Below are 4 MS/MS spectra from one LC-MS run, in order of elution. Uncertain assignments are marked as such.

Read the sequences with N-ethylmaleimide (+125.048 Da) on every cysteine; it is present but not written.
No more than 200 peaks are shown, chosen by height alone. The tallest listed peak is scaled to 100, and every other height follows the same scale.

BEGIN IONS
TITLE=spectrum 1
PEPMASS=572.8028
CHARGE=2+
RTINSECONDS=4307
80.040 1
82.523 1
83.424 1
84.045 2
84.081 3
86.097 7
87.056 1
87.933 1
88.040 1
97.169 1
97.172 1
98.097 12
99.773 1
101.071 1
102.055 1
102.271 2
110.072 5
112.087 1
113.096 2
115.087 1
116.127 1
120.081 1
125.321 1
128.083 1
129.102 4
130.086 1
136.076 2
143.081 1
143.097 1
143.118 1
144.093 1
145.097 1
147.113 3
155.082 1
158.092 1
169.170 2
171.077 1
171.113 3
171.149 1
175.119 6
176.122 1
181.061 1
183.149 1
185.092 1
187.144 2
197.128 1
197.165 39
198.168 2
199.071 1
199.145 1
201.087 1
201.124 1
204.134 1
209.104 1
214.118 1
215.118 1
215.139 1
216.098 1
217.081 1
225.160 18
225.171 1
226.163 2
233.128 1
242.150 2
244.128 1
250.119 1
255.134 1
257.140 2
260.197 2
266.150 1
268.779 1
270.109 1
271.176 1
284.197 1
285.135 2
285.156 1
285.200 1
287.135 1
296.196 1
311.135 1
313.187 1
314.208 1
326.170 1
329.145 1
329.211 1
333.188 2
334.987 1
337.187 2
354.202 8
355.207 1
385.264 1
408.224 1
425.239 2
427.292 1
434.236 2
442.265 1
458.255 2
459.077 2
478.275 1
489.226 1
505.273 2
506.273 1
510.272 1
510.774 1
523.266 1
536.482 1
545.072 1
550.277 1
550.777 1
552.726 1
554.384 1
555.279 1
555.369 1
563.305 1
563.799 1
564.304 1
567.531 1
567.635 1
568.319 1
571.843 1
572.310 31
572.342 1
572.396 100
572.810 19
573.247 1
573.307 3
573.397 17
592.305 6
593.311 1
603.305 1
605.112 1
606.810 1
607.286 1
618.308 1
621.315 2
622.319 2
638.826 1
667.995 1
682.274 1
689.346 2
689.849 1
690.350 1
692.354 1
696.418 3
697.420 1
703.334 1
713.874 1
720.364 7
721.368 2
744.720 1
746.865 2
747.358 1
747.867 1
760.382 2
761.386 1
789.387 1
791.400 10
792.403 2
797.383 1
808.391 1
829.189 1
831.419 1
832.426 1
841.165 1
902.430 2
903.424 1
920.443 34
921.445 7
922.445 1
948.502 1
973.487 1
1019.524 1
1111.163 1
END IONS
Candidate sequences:
* [Delta:H(2)C(2)]-VVEAQSATGTR (70%)
* another sequence or form (30%)
Peak assignments: 84.045 [E-H2O immonium], 98.097 [a1], 101.071 [Q immonium], 102.055 [E immonium], 112.087 [R-NH3 immonium], 158.092 [y1-NH3], 175.119 [y1], 176.122 [y1 13C], 197.165 [a2], 198.168 [a2 13C], 201.087 [int. EA], 216.098 [int. QS], 225.160 [b2], 226.163 [b2 13C], 287.135 [int. AQS], 311.135 [int. EAQ-H2O], 329.145 [int. EAQ], 333.188 [y3], 354.202 [b3], 355.207 [b3 13C], 425.239 [b4], 434.236 [y4], 505.273 [y5], 506.273 [y5 13C], 563.799 [p-H2O(2+)], 564.304 [p-H2O(2+) 13C], 592.305 [y6], 593.311 [y6 13C], 703.334 [y7-NH3], 720.364 [y7], 721.368 [y7 13C], 791.400 [y8], 792.403 [y8 13C], 902.430 [y9-H2O], 920.443 [y9], 921.445 [y9 13C], 922.445 [y9 13C2]

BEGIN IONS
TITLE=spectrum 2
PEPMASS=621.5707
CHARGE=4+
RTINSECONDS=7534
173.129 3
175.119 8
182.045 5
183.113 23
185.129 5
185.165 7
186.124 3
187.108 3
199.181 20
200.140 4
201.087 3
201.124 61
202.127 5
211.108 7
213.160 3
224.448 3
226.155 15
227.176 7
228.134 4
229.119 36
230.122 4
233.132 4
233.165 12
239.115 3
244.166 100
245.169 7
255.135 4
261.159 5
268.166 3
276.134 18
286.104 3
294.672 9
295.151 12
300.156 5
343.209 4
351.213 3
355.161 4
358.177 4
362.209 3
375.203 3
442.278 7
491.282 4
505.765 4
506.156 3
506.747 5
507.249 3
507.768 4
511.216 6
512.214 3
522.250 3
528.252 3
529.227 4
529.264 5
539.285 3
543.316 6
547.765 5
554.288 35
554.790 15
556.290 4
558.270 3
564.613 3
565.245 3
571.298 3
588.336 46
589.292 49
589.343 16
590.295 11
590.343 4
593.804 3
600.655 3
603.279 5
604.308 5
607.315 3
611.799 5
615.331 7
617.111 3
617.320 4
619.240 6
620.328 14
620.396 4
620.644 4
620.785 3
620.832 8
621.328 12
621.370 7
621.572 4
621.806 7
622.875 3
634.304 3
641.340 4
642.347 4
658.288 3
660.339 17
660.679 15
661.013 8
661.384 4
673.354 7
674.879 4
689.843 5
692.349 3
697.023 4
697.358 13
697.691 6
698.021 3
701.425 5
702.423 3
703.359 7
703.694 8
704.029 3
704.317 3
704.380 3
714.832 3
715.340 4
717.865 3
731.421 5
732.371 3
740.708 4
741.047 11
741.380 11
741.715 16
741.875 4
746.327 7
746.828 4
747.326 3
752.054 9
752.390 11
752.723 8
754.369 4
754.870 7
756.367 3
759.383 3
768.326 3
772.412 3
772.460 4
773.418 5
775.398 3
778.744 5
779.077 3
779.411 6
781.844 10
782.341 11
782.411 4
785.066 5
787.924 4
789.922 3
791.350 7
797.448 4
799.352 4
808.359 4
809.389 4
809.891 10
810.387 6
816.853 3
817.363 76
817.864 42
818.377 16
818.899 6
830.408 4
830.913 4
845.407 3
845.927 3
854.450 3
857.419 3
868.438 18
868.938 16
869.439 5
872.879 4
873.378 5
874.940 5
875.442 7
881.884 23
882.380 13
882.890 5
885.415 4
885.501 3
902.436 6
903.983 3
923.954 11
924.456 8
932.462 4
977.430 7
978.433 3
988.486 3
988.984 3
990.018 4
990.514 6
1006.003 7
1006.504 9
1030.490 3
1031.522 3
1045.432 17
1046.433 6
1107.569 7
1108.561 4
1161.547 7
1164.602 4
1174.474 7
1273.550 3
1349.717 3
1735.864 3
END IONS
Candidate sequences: unassigned

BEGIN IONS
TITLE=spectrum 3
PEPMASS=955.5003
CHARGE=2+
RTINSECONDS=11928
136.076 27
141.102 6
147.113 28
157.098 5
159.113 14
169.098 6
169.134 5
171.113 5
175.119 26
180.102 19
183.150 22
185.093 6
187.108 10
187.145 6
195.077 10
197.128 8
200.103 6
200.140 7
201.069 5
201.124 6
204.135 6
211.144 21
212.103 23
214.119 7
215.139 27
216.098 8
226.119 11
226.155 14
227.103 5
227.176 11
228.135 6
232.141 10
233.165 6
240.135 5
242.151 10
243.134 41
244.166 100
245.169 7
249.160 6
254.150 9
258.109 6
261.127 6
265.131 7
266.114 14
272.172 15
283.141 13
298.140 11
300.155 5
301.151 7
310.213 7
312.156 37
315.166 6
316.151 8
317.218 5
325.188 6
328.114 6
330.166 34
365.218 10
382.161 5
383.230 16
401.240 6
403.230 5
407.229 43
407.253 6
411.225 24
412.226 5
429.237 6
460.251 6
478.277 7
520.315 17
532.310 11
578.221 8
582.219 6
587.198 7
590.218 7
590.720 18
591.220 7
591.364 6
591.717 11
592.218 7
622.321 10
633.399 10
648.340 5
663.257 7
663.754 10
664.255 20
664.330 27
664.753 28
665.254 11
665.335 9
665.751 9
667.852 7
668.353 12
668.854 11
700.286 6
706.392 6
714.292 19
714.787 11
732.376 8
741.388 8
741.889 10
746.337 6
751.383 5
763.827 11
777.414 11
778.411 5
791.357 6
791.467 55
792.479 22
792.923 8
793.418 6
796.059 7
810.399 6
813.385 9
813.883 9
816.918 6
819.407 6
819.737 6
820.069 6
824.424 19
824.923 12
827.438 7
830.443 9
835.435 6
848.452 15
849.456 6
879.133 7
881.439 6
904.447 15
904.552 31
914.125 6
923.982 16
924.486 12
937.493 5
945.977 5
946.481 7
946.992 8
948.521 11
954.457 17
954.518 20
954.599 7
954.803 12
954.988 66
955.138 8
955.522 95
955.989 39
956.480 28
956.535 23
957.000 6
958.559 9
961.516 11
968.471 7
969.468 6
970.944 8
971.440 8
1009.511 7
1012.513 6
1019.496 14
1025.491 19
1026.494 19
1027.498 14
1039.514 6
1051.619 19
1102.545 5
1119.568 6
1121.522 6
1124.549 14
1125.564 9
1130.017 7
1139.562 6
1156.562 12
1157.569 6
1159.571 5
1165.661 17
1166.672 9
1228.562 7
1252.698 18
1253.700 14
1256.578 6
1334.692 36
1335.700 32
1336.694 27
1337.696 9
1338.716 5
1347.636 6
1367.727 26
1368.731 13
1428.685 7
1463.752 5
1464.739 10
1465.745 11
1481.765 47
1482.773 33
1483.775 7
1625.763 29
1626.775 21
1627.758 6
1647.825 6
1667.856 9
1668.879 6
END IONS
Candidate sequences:
* LESVNN[Deamidated]SNFIGTILYPK (95%)
Peak assignments: 136.076 [Y immonium], 147.113 [y1], 159.113 [int. SV-CO], 169.098 [int. SV-H2O], 171.113 [int. IG], 187.108 [int. SV], 214.119 [int. VN], 215.139 [a2], 226.155 [y2-H2O], 227.176 [int. IL], 243.134 [b2], 244.166 [y2], 245.169 [y2 13C], 283.141 [int. SVN-H2O], 298.140 [int. ESV-H2O], 301.151 [int. SVN], 312.156 [b3-H2O], 316.151 [int. ESV], 330.166 [b3], 401.240 [a4], 407.229 [y3], 411.225 [b4-H2O], 412.226 [b4-H2O 13C], 429.237 [b4], 520.315 [y4], 633.399 [y5], 732.376 [y13-H2O(2+)], 741.388 [y13(2+)], 741.889 [y13(2+) 13C], 791.467 [y7], 904.552 [y8], 1051.619 [y9], 1165.661 [y10], 1166.672 [y10 13C], 1252.698 [y11], 1253.700 [y11 13C], 1367.727 [y12], 1368.731 [y12 13C], 1463.752 [y13-H2O], 1464.739 [y13-NH3], 1465.745 [y13-NH3 13C], 1481.765 [y13], 1482.773 [y13 13C], 1483.775 [y13 13C2], 1667.856 [y15]

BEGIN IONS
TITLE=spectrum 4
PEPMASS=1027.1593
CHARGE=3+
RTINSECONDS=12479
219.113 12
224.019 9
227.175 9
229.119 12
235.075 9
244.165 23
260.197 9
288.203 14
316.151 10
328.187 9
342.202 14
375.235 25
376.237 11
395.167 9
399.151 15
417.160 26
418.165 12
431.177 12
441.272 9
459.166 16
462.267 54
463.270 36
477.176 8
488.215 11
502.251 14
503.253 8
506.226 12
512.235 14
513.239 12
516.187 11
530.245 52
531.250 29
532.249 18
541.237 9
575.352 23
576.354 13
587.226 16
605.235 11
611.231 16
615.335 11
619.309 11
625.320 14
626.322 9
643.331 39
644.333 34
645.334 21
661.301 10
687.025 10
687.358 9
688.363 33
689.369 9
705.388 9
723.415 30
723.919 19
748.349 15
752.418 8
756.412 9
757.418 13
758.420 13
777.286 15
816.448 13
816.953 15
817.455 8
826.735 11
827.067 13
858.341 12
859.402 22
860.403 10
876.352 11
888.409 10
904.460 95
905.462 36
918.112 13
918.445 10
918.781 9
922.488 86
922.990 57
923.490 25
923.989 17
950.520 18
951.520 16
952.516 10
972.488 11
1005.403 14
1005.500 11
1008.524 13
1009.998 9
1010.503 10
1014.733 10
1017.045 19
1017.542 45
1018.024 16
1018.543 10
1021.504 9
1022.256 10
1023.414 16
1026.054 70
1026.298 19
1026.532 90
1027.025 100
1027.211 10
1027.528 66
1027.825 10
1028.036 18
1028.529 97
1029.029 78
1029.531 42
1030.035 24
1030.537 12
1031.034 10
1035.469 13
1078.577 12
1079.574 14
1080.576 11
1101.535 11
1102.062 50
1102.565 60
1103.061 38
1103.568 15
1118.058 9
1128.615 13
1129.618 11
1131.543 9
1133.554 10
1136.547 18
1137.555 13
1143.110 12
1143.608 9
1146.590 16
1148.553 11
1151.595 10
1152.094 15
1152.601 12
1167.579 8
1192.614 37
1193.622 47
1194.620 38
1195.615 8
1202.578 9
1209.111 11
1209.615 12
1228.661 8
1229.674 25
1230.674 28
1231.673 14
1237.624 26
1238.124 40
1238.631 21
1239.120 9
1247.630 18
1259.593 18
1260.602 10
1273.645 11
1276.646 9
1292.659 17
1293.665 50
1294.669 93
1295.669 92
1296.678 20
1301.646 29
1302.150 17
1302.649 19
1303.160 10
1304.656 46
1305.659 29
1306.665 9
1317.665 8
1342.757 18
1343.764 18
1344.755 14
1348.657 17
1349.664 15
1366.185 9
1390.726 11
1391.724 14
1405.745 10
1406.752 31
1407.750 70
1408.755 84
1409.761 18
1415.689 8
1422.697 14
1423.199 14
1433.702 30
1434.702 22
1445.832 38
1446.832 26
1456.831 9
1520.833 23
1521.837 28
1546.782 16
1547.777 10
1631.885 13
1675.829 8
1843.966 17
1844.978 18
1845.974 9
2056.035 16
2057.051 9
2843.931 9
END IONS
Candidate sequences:
* SM[Oxidation]GGGAGAGDVFPDPDGEPVEFKITEEIIK at M+1 (90%)
Peak assignments: 235.075 [b2], 260.197 [y2], 399.151 [int. PDGE], 459.166 [b6-H2O], 477.176 [b6], 516.187 [b7-H2O], 541.237 [b8-CH4SO], 587.226 [b8-H2O], 605.235 [b8], 611.231 [int. PDPDGE], 723.415 [y12(2+)], 723.919 [y12(2+) 13C], 777.286 [b10], 816.448 [y14(2+)], 816.953 [y14(2+) 13C], 817.455 [y14(2+) 13C2], 858.341 [b11-H2O], 876.352 [b11], 922.488 [y16(2+)], 922.990 [y16(2+) 13C], 923.490 [y16(2+) 13C2], 923.989 [y16(2+) 13C3], 1005.403 [b12-H2O], 1023.414 [b12], 1102.062 [y19(2+)], 1102.565 [y19(2+) 13C], 1103.061 [y19(2+) 13C2], 1103.568 [y19(2+) 13C3], 1151.595 [y20(2+)], 1152.094 [y20(2+) 13C], 1152.601 [y20(2+) 13C2], 1209.111 [y21(2+)], 1209.615 [y21(2+) 13C], 1237.624 [y22(2+)], 1238.124 [y22(2+) 13C], 1238.631 [y22(2+) 13C2], 1301.646 [y24(2+)], 1302.150 [y24(2+) 13C], 1302.649 [y24(2+) 13C2], 1303.160 [y24(2+) 13C3], 1422.697 [y28(2+)], 1423.199 [y28(2+) 13C], 1445.832 [y12], 1446.832 [y12 13C], 1631.885 [y14], 1843.966 [y16], 1844.978 [y16 13C], 1845.974 [y16 13C2], 2056.035 [y18], 2057.051 [y18 13C]

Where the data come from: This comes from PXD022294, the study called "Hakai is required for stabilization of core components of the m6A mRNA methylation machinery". The material is from Drosophila melanogaster. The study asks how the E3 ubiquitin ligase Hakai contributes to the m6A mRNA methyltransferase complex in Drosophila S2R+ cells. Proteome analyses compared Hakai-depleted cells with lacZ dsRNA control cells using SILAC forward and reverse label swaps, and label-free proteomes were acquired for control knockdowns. Recorded for this sample: strain: S2R+; material: cells; genotype: control knockdown (lacZ dsRNA). Proteins were subjected to digestion with trypsin. Instrument and fragmentation method: Q Exactive Plus, HCD.